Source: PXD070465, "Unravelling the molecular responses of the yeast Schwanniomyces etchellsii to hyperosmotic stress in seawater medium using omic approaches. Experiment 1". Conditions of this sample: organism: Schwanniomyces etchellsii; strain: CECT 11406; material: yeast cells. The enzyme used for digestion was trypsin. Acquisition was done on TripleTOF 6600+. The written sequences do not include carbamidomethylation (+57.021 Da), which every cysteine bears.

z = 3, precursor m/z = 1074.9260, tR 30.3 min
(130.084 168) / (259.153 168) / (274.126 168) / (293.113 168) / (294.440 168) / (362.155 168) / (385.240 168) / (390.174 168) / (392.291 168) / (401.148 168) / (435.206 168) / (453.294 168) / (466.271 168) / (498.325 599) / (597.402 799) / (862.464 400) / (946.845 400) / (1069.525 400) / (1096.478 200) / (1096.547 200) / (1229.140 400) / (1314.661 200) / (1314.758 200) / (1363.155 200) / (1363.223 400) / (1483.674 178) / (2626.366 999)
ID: TGLLLVGLGGNNGTTLVGSVVANKHNISFQNK, weak
Ion assignments: 2626.366 (y26), 597.402 (b6), 498.325 (b5), 862.464 (y16-H2O^2+), 1363.223 (y27^2+), 130.084 (y1-NH3), 385.240 (b4), 390.174 (internal FQN)